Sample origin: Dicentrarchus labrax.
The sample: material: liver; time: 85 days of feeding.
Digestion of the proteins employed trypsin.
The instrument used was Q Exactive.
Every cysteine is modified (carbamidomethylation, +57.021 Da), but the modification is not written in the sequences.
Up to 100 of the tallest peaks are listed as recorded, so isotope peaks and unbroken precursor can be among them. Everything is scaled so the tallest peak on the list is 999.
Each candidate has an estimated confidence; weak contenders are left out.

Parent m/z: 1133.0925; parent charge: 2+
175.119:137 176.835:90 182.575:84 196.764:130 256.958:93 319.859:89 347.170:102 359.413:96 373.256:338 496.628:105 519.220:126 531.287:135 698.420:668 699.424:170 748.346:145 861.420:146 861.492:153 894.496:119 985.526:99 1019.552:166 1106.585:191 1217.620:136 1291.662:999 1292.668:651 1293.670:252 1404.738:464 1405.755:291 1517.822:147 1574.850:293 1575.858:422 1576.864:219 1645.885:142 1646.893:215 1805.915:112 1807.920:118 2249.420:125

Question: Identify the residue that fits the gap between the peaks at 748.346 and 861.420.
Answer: The peaks are 113.074 apart, matching leucine or isoleucine (L/I) with residue mass 113.084.

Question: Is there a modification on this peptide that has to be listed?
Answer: The answer is no.

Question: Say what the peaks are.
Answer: 175.119: y1, 347.170: internal AFGA, 373.256: y3, 698.420: y6, 699.424: y6 isotope, 748.346: b8, 861.420: b9, 861.492: y7, 1019.552: y9, 1106.585: y10, 1217.620: y11-NH3, 1291.662: y12, 1292.668: y12 isotope, 1293.670: y12 2nd isotope, 1404.738: y13, 1517.822: y14, 1574.850: y15, 1575.858: y15 isotope, 1576.864: y15 2nd isotope, 1645.885: y16, 1646.893: y16 isotope, 1805.915: y17

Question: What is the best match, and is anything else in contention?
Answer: LAFGACAGLIGQSASYPLDVVR
Estimated confidence: firm

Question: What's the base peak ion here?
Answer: The peak at m/z 1291.662 belongs to y12, i.e. the last 12 residues (GQSASYPLDVVR), charge 1+.

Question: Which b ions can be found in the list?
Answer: b8 and b9.

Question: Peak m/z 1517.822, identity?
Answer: m/z 1517.822, ion y14, the last 14 residues (LIGQSASYPLDVVR), charge 1+.